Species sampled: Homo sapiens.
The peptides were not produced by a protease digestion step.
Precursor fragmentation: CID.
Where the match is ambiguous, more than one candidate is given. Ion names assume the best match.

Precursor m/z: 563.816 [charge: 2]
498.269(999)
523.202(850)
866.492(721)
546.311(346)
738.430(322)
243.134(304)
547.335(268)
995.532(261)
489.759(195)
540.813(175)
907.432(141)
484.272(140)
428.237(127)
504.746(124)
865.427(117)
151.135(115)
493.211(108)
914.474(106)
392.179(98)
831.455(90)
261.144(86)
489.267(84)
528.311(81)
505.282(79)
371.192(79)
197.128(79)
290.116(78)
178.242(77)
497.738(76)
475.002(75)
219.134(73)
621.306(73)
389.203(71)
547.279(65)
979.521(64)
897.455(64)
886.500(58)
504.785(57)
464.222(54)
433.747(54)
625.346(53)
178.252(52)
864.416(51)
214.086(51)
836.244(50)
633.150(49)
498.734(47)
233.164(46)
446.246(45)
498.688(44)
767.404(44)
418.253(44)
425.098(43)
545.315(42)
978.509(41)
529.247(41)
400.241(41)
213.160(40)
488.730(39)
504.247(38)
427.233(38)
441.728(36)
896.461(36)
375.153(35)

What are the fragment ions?
498.27 [b8^2+], 866.49 [b7], 738.43 [b6], 243.13 [y2-H2O], 995.53 [b8], 489.76 [b8-NH3^2+], 484.27 [y4-H2O], 914.47 [y7], 261.14 [y2], 489.27 [b8-H2O^2+], 505.28 [y8-H2O^2+], 371.19 [y3-H2O], 389.20 [y3], 433.75 [b7^2+], 625.35 [b5], 767.40 [y6], 978.51 [b8-NH3], 213.16 [b2], 896.46 [y7-H2O]

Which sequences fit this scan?
VLFHQLQEI (0.99)

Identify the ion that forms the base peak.
The ion at m/z 498.269 is b8^2+, corresponding to the first 8 residues (VLFHQLQE), charge 2+.

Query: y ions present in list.
y2, y3, y6 and y7.

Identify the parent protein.
5-taurinomethyluridine-[tRNA] synthase subunit MTO1, mitochondrial (MTO1, Q9Y2Z2), residues 616 to 624.